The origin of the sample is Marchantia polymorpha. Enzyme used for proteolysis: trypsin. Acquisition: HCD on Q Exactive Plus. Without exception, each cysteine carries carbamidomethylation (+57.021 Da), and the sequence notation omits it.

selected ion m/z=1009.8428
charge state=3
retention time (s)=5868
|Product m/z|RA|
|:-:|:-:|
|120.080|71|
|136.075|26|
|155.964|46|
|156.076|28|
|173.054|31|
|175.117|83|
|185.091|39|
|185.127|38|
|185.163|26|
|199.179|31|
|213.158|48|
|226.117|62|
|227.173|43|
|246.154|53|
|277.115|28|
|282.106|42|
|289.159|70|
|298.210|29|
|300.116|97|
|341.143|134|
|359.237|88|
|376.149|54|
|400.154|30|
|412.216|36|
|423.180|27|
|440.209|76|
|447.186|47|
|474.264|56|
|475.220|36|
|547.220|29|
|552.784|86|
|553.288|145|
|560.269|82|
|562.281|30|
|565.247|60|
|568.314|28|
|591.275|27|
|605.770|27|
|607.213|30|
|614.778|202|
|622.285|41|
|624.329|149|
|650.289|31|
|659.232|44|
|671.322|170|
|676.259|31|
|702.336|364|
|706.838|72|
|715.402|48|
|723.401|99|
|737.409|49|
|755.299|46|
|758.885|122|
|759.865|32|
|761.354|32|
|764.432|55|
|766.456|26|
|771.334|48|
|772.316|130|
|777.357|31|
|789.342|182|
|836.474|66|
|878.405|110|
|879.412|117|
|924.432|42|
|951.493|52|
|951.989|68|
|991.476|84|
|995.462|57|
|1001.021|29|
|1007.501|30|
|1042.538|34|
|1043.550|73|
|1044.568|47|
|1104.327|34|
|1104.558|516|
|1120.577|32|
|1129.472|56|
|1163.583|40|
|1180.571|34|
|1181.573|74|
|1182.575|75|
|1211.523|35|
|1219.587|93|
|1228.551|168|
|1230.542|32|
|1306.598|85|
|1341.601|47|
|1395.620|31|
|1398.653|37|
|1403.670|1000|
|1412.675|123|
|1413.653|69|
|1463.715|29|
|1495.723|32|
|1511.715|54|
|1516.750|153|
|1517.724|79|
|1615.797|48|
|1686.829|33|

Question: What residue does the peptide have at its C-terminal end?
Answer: Arginine (R).

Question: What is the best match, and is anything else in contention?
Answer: GNGGNFEIPQDVLAVLPSDPYEQLDLAR
Confidence: confident

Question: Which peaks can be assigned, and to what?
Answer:
mz,ion
175.12,y1+
246.15,y2+
359.24,y3+
474.26,y4+
715.40,y6+
1007.50,y8+
1104.56,y9+
552.78,y9++
1219.59,y10+
1306.60,y11+
1403.67,y12+
702.34,y12++
1516.75,y13+
758.89,y13++
1615.80,y14+
400.15,b5+
547.22,b6+
676.26,b7+
789.34,b8+
1129.47,b11+
1228.55,b12+
1412.68,b14+
1511.72,b15+
659.23,b7-NH3+
771.33,b8-H2O+
772.32,b8-NH3+
1211.52,b12-NH3+
761.35,a8+
185.09,internal PS
185.13,internal LA
185.16,internal VL-CO
213.16,internal VL
226.12,internal PQ
277.12,internal FE
282.11,internal PSD-H2O
300.12,internal PSD
341.14,internal PQD
376.15,internal DPY
440.21,internal PQDV
624.33,internal PQDVLA
120.08,immonium F
136.08,immonium Y

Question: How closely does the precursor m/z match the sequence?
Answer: Calc. m/z 1009.8401, error +2.7 ppm.

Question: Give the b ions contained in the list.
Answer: b5, b6, b7, b8, b11, b12, b14 and b15.

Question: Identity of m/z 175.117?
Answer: m/z 175.117 is assigned as y1+, that is, the last residue (R), charge 1+.